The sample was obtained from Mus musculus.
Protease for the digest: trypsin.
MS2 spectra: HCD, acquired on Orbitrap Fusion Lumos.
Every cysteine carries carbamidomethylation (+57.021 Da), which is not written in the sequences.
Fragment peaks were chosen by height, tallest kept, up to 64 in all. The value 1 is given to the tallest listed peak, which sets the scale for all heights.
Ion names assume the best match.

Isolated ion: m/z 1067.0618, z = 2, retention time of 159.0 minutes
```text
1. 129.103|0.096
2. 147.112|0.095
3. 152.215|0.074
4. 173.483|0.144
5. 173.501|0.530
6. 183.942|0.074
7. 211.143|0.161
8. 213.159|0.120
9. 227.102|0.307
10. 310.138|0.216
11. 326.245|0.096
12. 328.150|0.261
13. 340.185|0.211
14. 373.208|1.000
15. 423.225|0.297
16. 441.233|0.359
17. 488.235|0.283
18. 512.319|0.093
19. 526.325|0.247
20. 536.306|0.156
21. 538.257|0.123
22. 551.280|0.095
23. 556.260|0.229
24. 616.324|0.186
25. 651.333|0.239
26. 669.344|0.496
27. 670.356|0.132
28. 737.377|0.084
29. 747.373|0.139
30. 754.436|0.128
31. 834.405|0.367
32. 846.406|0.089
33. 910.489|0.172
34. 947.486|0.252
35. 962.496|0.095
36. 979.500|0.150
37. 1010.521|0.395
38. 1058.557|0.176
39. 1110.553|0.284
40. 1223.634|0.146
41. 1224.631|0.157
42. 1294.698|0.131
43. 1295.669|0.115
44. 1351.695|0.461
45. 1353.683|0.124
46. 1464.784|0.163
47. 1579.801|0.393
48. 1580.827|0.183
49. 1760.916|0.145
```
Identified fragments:
129.103	y1-H2O
147.112	y1
211.143	b2
227.102	int(PE)
310.138	int(PET-H2O)
328.150	int(PET)
340.185	b3
373.208	y3
423.225	b4-H2O
441.233	b4
488.235	y4
536.306	b5-H2O
556.260	int(PETID)
616.324	y5
651.333	b6-H2O
669.344	b6
747.373	y6
834.405	y7
910.489	b9
947.486	y8
1010.521	y18 2+
1058.557	parent-NH3 2+
1110.553	y9
1223.634	y10
1224.631	y10 isotope
1351.695	y12
1464.784	y13
1579.801	y14
1760.916	b16
Ranked matches:
1. LPETIDLGALYLSMKDPEK 99%
Calculated mass: 2132.1075 Da; Mass error: +0.7 ppm; Share of listed intensity explained: 73%; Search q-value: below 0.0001; Source protein: Pleckstrin (Plek, Q9JHK5); Protein positions: 120-138; Measured neutral mass: 2132.109 Da; Order not fixed by the main ion series: G8-A9, P17-E18